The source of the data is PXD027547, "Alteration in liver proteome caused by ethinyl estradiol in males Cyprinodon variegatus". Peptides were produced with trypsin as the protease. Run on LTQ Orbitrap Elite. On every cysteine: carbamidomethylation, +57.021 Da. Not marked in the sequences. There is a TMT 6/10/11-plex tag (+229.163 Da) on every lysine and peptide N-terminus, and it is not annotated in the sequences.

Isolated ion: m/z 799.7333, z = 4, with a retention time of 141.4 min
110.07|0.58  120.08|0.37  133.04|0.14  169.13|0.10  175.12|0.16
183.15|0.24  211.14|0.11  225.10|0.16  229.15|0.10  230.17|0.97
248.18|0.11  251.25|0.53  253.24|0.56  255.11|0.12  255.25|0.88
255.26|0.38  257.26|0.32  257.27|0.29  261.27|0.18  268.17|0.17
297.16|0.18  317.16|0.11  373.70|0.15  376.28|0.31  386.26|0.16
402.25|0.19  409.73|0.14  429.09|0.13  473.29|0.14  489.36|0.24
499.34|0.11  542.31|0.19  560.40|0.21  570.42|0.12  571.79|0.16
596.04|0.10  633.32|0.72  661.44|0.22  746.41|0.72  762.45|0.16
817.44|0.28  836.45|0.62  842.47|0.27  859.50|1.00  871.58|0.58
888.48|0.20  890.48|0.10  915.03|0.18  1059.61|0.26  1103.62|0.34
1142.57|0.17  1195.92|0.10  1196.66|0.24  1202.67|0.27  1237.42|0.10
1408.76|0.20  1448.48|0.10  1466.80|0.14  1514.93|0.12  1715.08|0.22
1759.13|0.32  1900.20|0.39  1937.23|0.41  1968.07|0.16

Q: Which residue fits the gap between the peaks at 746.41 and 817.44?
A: That is a gap of 71.03, so it matches alanine (A) (residue mass 71.04).

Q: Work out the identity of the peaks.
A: y1 +K at 376.28, y2 +L at 489.36, y3 +A at 560.40, y4 +T at 661.44, y6 +PL at 871.58, y14 at 1937.23, b2 +TA at 402.25, b3 +A at 473.29, b4 +C at 633.32, b5 +L at 746.41, b6 +A at 817.44, b7 +A at 888.48, b14^2 at 915.03, b10-18 at 1142.57, int(PAQ) at 297.16, int(VLK) at 570.42, immonium C(cam) at 133.04, cleaved tag at 230.17

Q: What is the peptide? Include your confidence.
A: TAACLAAGNTVVLKPAQVTPLTALK (high)

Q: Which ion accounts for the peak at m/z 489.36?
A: m/z 489.36 is labelled y2, which refers to the last 2 residues (LK), charge 1+.

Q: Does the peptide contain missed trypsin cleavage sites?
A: No missed sites.